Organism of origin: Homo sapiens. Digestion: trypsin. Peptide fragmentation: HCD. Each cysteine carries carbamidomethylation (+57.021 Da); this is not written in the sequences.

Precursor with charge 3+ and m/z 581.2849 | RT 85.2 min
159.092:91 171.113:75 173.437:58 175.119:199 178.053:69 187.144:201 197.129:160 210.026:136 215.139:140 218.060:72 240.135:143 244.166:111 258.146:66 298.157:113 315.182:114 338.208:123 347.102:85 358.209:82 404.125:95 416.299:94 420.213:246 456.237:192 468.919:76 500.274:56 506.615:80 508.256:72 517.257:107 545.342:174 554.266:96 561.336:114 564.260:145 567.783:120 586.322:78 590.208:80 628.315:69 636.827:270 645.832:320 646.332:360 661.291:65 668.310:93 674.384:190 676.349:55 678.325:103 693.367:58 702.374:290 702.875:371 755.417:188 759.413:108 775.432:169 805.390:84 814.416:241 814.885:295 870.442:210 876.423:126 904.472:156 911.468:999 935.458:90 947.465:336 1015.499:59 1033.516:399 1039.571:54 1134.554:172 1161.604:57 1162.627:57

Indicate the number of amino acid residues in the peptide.
It contains 15 residues.

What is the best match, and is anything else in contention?
IGCGEWKPPMIDNPK, confident

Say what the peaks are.
y2 (244.166) | y3 (358.209) | y5 (586.322) | y7 (814.416) | y8 (911.468) | y8^2 (456.237) | y9 (1039.571) | y14^2 (814.885) | b2 (171.113) | int CGE (347.102) | int GCGE (404.125) | int PPMID (554.266) | int PPMIDN (668.310) | W immonium (159.092)

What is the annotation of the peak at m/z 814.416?
Ion y7 is the peak at m/z 814.416: the last 7 residues (PMIDNPK), charge 1+.

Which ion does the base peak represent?
The annotation at m/z 911.468 is y8, which stands for the last 8 residues (PPMIDNPK), charge 1+.